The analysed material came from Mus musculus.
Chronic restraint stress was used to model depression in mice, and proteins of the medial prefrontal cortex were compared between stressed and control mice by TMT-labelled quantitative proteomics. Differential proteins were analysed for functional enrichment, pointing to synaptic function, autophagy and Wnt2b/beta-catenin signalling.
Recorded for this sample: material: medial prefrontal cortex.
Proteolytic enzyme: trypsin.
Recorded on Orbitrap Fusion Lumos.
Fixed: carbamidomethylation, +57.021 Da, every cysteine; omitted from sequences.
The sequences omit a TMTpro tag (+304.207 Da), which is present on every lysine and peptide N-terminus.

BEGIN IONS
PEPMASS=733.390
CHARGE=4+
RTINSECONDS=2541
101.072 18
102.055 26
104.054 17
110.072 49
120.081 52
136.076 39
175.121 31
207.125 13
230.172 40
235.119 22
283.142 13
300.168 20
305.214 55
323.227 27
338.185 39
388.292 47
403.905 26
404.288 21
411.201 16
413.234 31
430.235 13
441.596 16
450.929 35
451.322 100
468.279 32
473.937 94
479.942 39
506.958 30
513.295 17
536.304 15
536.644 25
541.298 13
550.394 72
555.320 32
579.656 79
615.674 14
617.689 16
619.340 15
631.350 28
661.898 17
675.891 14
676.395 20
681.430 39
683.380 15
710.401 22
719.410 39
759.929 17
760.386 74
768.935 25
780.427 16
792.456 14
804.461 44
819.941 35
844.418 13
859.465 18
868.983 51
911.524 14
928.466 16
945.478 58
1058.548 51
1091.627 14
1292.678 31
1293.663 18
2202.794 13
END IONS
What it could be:
#1 YYEVSMEKPHLTYLTEYR (prob. 99%)
Modifications: only the fixed ones
Bonds covered: 10 of 17
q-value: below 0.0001
From protein: Coronin-2A (Coro2a, Q8C0P5)
Position in protein: 297-314
Precursor neutral mass: 2929.531 Da
Residues whose order the peaks leave open: S5-K8, P9-H10, Y13-E16
Annotated peaks: 102.055 = imm E; 104.054 = imm M; 110.072 = imm H; 136.076 = imm Y; 175.121 = y1; 305.214 = tag ion; 338.185 = y2; 468.279 = b1; 631.350 = b2; 760.386 = b3; 780.427 = int. SMEK; 819.941 = b8^2+; 844.418 = y6; 859.465 = b4; 928.466 = b5-H2O; 945.478 = y7; 1058.548 = y8; 1292.678 = y10